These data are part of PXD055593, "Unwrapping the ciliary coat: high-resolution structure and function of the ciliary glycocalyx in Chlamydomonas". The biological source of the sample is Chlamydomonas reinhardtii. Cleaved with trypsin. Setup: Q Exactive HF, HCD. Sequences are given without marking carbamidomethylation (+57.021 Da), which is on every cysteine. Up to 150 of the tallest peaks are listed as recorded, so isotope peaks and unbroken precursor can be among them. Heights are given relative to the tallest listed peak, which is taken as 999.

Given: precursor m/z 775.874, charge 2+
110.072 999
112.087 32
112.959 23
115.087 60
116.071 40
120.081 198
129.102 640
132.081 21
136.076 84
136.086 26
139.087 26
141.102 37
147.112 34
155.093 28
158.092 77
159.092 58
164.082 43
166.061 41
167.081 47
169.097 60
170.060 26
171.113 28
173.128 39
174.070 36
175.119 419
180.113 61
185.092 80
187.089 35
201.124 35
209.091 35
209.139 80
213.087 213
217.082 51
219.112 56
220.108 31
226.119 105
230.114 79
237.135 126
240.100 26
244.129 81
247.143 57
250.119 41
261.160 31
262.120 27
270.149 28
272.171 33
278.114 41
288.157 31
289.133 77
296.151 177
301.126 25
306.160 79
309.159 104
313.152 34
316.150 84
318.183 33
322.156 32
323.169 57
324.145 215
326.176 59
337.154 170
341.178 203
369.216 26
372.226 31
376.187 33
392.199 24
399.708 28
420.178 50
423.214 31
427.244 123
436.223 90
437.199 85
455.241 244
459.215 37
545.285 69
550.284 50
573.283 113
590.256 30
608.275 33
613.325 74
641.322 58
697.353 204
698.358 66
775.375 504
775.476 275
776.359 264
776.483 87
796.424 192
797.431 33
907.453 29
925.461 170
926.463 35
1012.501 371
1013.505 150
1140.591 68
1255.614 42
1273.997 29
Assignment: (-17.03)-QSPDKSEVFLMMR (very strong)
Calculated monoisotopic mass: 1549.7269 Da
Share of listed intensity explained: 27%
Bond coverage: 10 of 12
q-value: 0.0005
Annotation: 112.09 imm R-NH3 | 120.08 imm F | 158.09 y1-NH3+ | 175.12 y1+ | 278.11 b3-H2O+ | 289.13 y2-NH3+ | 306.16 y2+ | 316.15 internal SEV | 376.19 internal EVF | 392.20 internal FLM | 420.18 y3-NH3+ | 437.20 y3+ | 550.28 y4+ | 697.35 y5+ | 698.36 y5+ isotope | 796.42 y6+ | 797.43 y6+ isotope | 907.45 y7-H2O+ | 925.46 y7+ | 926.46 y7+ isotope | 1012.50 y8+ | 1013.51 y8+ isotope | 1140.59 y9+ | 1255.61 y10+